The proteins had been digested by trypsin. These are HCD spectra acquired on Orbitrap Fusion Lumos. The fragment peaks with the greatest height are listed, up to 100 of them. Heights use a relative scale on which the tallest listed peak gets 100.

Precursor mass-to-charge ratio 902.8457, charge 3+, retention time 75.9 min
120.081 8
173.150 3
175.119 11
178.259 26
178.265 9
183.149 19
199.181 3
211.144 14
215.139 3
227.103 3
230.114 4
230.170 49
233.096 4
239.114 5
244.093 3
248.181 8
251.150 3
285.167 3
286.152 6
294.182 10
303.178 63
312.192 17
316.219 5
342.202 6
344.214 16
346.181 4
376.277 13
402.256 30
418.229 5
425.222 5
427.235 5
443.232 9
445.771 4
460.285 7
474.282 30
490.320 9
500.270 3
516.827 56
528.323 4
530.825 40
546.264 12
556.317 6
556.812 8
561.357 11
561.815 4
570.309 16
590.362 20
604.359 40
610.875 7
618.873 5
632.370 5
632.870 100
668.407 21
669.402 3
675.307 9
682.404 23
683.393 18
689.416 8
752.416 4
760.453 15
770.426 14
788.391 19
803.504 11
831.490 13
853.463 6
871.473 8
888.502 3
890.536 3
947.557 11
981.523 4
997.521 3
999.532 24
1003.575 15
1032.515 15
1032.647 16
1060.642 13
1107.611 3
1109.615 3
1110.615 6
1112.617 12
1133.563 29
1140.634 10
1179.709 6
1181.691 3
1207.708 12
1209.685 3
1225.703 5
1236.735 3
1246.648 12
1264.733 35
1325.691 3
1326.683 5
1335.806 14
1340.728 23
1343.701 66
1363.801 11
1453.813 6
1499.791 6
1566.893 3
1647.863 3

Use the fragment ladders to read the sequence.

Precursor: m/z 902.8457; charge: 3+; neutral mass: 2705.515 Da.

y series, read from the C-terminus, beginning at water plus a proton (19.018):
y1 376.277: +357.259 = K(+229.16)
y2 490.320: +114.043 = N
y3 561.357: +71.037 = A
y4 689.416: +128.059 = Q
y5 760.453: +71.037 = A
y6 831.490: +71.037 = A
y8 1003.575: +172.085 = a gap that may be A + T (this step gives no order)
y9 1140.634: +137.059 = H
Intact peptide (MH+) less the final y ion: 1565.89 = residues not identified by this step

The b series goes from the N-terminus, and its starting value is a proton (1.007):
b1 344.214: +343.207 = N with the terminal +229.16
b3 570.309: +226.095 = a gap that may be E + P (this step gives no order)
b4 683.393: +113.084 = L/I
b5 770.426: +87.033 = S
b6 871.473: +101.047 = T
b7 999.532: +128.059 = Q
b8 1112.617: +113.085 = L/I
b9 1225.703: +113.086 = L/I
b10 1340.728: +115.025 = D
b11 1453.813: +113.085 = L/I
b12 1566.893: +113.080 = L/I

That gives [+229.1629]-N{226.095}LSTQLLDLLH{172.085}AAQANK[+229.1629]; these steps do not settle the rest. L is written for L/I.

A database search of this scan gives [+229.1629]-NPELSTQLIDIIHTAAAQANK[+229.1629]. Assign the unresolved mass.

226.095 Da is PE, whose residues add up to 226.095.
172.085 Da is TA, whose residues add up to 172.085.
Total: 2705.512 Da calculated, 2705.515 Da from the precursor.

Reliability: high
Fragment annotation: 376.277 (y1) | 490.320 (y2) | 561.357 (y3) | 689.416 (y4) | 760.453 (y5) | 831.490 (y6) | 1003.575 (y8) | 1140.634 (y9) | 344.214 (b1) | 570.309 (b3) | 683.393 (b4) | 770.426 (b5) | 871.473 (b6) | 999.532 (b7) | 1112.617 (b8) | 1225.703 (b9) | 1340.728 (b10) | 1453.813 (b11) | 1566.893 (b12) | 561.815 (y9-H2O++) | 752.416 (b5-H2O) | 853.463 (b6-H2O) | 981.523 (b7-H2O) | 316.219 (a1) | 342.202 (internal LID) | 230.170 (whole tag)
Looks chimeric with: [+229.1629]-TK[+229.1629]DSGLFGVPLTMLLEQDQR (3+), giving 175.119 (y1) | 303.178 (y2) | 546.264 (y4) | 675.307 (y5) | 788.391 (y6) | 803.504 (b3) | 890.536 (b4) | 947.557 (b5) | 1032.515 (y8) | 1060.642 (b6) | 1133.563 (y9) | 1207.708 (b7) | 1246.648 (y10) | 1264.733 (b8) | 1343.701 (y11) | 1363.801 (b9) | 1499.791 (y13)